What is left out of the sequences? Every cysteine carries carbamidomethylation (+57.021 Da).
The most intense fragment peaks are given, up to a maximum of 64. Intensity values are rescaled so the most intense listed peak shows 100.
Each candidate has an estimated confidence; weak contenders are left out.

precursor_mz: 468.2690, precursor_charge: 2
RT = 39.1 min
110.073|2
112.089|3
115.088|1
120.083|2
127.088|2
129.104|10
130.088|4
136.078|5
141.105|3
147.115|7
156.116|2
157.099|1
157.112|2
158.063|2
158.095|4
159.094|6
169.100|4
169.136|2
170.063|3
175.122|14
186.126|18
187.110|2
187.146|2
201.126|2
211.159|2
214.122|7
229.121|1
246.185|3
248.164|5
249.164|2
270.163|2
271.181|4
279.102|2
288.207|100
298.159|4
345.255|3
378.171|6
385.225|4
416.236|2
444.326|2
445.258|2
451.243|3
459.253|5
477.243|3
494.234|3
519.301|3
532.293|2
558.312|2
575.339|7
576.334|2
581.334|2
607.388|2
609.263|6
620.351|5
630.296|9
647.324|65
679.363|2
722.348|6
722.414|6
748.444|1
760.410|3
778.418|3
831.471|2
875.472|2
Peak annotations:
147.115	y1
246.185	y2
345.255	y3
444.326	y4
607.388	y5
722.414	y6
214.122	b2
129.104	y1-H2O
130.088	y1-NH3
186.126	a2
136.078	imm. Y
Putative peptide: NVDYVVVK - high, 95%
Modifications: none
Elemental formula: C43H70N10O13
Theoretical neutral mass: 934.5124 Da
Intensity explained: 17%
Cleavages seen: 6 of 7
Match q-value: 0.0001
From protein: GMP reductase (guaC, A0A1D2KGK5)
Organism: Brochothrix thermosphacta
Precursor neutral mass: 934.523 Da
Order taken from the database: N1-V2
Looks chimeric with: RVEFDLR [z=2] - y1 175.122, y2 288.207, b3 385.225, b4 532.293, b5 647.324, b6 760.410, y6 778.418

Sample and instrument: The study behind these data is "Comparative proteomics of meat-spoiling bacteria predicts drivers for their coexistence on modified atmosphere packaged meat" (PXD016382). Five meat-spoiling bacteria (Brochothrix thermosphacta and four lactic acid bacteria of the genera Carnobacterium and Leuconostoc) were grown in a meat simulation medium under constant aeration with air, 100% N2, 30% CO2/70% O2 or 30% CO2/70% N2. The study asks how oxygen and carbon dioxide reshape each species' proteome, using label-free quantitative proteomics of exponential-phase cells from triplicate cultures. Conditions of this sample: material: bacterial cells; medium: meat simulation medium; time: exponential growth phase. Protease for the digest: trypsin. Recorded with HCD fragmentation (instrument: Q Exactive HF-X).